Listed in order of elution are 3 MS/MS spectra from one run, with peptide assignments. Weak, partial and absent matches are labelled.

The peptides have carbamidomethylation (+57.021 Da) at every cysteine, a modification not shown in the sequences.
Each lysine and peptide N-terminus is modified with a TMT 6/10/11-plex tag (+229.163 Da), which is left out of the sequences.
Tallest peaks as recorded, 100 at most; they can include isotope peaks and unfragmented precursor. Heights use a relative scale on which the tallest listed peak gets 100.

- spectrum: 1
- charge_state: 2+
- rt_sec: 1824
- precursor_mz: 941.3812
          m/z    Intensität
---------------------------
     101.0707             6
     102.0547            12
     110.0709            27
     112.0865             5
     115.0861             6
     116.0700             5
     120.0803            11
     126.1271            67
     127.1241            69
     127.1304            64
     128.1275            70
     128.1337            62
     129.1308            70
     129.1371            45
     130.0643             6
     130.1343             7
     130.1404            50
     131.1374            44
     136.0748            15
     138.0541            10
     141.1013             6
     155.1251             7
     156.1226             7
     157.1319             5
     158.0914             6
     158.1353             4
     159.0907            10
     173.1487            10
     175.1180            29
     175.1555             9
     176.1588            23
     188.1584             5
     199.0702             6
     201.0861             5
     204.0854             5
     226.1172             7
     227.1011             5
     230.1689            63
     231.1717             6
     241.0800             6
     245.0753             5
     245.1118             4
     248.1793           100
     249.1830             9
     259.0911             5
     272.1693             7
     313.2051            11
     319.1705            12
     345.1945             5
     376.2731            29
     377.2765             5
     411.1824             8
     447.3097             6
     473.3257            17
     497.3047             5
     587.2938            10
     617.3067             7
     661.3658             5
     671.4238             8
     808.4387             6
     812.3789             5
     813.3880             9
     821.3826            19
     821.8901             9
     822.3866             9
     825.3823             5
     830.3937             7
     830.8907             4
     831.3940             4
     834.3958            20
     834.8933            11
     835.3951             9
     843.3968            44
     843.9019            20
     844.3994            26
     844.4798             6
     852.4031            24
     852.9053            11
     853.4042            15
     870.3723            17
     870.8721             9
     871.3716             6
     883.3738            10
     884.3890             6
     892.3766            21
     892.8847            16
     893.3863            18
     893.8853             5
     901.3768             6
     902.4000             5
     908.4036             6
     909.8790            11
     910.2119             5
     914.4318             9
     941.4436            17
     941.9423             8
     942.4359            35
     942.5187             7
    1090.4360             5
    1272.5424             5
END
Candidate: T(+79.97)TS(+79.97)LSSSYSMEGSR
Confidence in the match: leaning
Could also be: T(+79.97)T(+79.97)SLSSSYSMEGSR (doubtful)
Too few site-determining ions to place the modification firmly.
What each peak is (first sequence):
| m/z | ion |
|---|---|
| 102.0547 | imm(E) |
| 112.0865 | imm(R-NH3) |
| 126.1271 | tag reporter |
| 127.1241 | tag reporter |
| 127.1304 | tag reporter |
| 128.1275 | tag reporter |
| 128.1337 | tag reporter |
| 129.1308 | tag reporter |
| 129.1371 | tag reporter |
| 130.1343 | tag reporter |
| 130.1404 | tag reporter |
| 131.1374 | tag reporter |
| 136.0748 | imm(Y) |
| 158.0914 | y1-NH3 |
| 175.1180 | y1 |
| 230.1689 | whole tag |
| 231.1717 | whole tag 13C |
| 319.1705 | y3 |
| 411.1824 | b1 |
| 892.3766 | precursor-H3PO4++ |
| 892.8847 | precursor-H3PO4++ 13C |
| 893.3863 | precursor-H3PO4++ 13C2 |
| 893.8853 | precursor-H3PO4++ 13C3 |
| 1090.4360 | y10 |
| 1272.5424 | y12-H3PO4 |

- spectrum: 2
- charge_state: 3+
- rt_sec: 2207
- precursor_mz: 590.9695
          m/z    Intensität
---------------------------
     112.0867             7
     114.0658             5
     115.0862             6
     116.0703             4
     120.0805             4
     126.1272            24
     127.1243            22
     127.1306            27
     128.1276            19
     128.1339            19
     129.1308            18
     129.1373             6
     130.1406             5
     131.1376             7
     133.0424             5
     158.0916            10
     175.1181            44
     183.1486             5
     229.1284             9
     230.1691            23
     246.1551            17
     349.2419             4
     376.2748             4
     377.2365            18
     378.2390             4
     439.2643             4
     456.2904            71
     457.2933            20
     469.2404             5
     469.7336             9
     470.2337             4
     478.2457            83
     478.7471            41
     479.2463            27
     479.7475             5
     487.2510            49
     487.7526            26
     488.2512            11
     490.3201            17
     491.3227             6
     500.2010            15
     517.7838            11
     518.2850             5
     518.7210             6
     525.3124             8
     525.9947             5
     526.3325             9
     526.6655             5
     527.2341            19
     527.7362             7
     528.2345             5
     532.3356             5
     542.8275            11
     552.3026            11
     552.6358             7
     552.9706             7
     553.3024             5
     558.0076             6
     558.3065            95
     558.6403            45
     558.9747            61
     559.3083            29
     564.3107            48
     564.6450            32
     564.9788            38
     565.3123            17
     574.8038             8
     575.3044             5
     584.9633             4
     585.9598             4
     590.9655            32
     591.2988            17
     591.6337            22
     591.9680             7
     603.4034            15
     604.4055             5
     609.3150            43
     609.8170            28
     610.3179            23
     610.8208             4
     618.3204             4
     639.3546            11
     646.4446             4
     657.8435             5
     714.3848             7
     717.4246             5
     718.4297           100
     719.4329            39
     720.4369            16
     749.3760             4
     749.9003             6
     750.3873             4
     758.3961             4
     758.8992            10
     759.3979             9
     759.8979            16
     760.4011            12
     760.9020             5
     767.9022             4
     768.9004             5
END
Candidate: FLLDCRNS(+79.97)PIAR
Confidence in the match: confident
Could also be: none in contention
What each peak is:
| m/z | ion |
|---|---|
| 112.0867 | imm(R-NH3) |
| 120.0805 | imm(F) |
| 126.1272 | tag reporter |
| 127.1243 | tag reporter |
| 127.1306 | tag reporter |
| 128.1276 | tag reporter |
| 128.1339 | tag reporter |
| 129.1308 | tag reporter |
| 129.1373 | tag reporter |
| 130.1406 | tag reporter |
| 131.1376 | tag reporter |
| 133.0424 | imm(C(cam)) |
| 158.0916 | y1-NH3 |
| 175.1181 | y1 |
| 229.1284 | y2-NH3 |
| 230.1691 | whole tag |
| 246.1551 | y2 |
| 349.2419 | a1 |
| 377.2365 | b1 |
| 378.2390 | b1 13C |
| 439.2643 | y4-NH3 |
| 456.2904 | y4 |
| 457.2933 | y4 13C |
| 478.2457 | y8-H3PO4++ |
| 478.7471 | y8-H3PO4++ 13C |
| 479.2463 | y8-H3PO4++ 13C2 |
| 479.7475 | y8-H3PO4++ 13C3 |
| 490.3201 | b2 |
| 491.3227 | b2 13C |
| 517.7838 | b6++ |
| 518.2850 | b6++ 13C |
| 518.7210 | y8-NH3++ |
| 525.3124 | y5-H3PO4 |
| 527.2341 | y8++ |
| 527.7362 | y8++ 13C |
| 528.2345 | y8++ 13C2 |
| 558.3065 | precursor-H3PO4+++ |
| 558.6403 | precursor-H3PO4+++ 13C |
| 558.9747 | precursor-H3PO4+++ 13C2 |
| 559.3083 | precursor-H3PO4+++ 13C3 |
| 574.8038 | b7++ |
| 575.3044 | b7++ 13C |
| 584.9633 | precursor-H2O+++ |
| 590.9655 | precursor+++ |
| 591.2988 | precursor+++ 13C |
| 591.6337 | precursor+++ 13C2 |
| 591.9680 | precursor+++ 13C3 |
| 603.4034 | b3 |
| 604.4055 | b3 13C |
| 609.3150 | b8-H3PO4++ |
| 609.8170 | b8-H3PO4++ 13C |
| 610.3179 | b8-H3PO4++ 13C2 |
| 610.8208 | b8-H3PO4++ 13C3 |
| 639.3546 | y6-H3PO4 |
| 657.8435 | b9-H3PO4++ |
| 714.3848 | b10-H3PO4++ |
| 718.4297 | b4 |
| 719.4329 | b4 13C |
| 720.4369 | b4 13C2 |
| 749.9003 | b11-H3PO4++ |

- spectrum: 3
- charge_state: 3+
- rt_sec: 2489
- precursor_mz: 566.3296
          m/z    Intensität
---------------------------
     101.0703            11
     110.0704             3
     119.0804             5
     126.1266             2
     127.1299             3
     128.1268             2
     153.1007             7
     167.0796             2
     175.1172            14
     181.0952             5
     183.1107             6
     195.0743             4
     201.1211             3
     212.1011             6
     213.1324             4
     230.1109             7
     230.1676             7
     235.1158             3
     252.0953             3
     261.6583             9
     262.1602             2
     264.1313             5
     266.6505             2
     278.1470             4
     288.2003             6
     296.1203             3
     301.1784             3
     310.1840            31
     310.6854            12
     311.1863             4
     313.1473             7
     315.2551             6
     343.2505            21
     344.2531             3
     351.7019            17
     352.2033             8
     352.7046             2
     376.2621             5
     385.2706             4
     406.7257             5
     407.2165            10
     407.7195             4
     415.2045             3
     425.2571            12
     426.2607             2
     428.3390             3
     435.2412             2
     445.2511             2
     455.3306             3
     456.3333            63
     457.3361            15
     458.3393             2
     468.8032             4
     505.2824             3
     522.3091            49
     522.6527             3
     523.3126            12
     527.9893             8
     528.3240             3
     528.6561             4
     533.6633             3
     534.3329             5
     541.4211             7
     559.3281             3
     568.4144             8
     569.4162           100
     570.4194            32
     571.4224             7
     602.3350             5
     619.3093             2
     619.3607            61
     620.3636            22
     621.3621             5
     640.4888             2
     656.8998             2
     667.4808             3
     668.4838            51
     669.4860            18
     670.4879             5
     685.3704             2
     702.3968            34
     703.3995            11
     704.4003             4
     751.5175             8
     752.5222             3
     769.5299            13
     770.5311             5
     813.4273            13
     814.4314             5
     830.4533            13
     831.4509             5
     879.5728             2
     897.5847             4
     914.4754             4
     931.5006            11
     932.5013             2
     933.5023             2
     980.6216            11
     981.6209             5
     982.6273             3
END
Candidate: ILIVTQT(+79.97)PPHLR
Confidence in the match: confident
Could also be: none in contention
What each peak is:
| m/z | ion |
|---|---|
| 101.0703 | imm(Q) |
| 110.0704 | imm(H) |
| 126.1266 | tag reporter |
| 127.1299 | tag reporter |
| 128.1268 | tag reporter |
| 175.1172 | y1 |
| 183.1107 | internal VT-H2O |
| 201.1211 | internal VT |
| 212.1011 | internal TQ-H2O |
| 213.1324 | y3++ |
| 230.1109 | internal TQ |
| 230.1676 | whole tag |
| 235.1158 | internal PH |
| 261.6583 | y4++ |
| 262.1602 | y4++ 13C |
| 288.2003 | y2 |
| 310.1840 | y5++ |
| 310.6854 | y5++ 13C |
| 311.1863 | y5++ 13C2 |
| 315.2551 | a1 |
| 343.2505 | b1 |
| 344.2531 | b1 13C |
| 351.7019 | y6-H3PO4++ |
| 352.2033 | y6-H3PO4++ 13C |
| 352.7046 | y6-H3PO4++ 13C2 |
| 425.2571 | y3 |
| 426.2607 | y3 13C |
| 428.3390 | a2 |
| 445.2511 | internal PPHL |
| 456.3333 | b2 |
| 457.3361 | b2 13C |
| 458.3393 | b2 13C2 |
| 505.2824 | y4-NH3 |
| 522.3091 | y4 |
| 523.3126 | y4 13C |
| 533.6633 | precursor-H3PO4+++ |
| 541.4211 | a3 |
| 569.4162 | b3 |
| 570.4194 | b3 13C |
| 571.4224 | b3 13C2 |
| 602.3350 | y5-NH3 |
| 619.3607 | y5 |
| 620.3636 | y5 13C |
| 621.3621 | y5 13C2 |
| 640.4888 | a4 |
| 668.4838 | b4 |
| 669.4860 | b4 13C |
| 670.4879 | b4 13C2 |
| 702.3968 | y6-H3PO4 |
| 703.3995 | y6-H3PO4 13C |
| 704.4003 | y6-H3PO4 13C2 |
| 751.5175 | b5-H2O |
| 752.5222 | b5-H2O 13C |
| 769.5299 | b5 |
| 770.5311 | b5 13C |
| 830.4533 | y7-H3PO4 |
| 831.4509 | y7-H3PO4 13C |
| 879.5728 | b6-H2O |
| 897.5847 | b6 |
| 931.5006 | y8-H3PO4 |
| 932.5013 | y8-H3PO4 13C |
| 933.5023 | y8-H3PO4 13C2 |
| 980.6216 | b7-H3PO4 |
| 981.6209 | b7-H3PO4 13C |
| 982.6273 | b7-H3PO4 13C2 |

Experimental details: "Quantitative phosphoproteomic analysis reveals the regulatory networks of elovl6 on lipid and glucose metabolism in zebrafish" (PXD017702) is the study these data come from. Sample from Danio rerio. The sample: material: liver; extract: IMAC phosphopeptide enrichment; tmt mix: wild type and elovl6 knockout livers. The sample was digested using trypsin. These are HCD spectra acquired on Q Exactive Plus.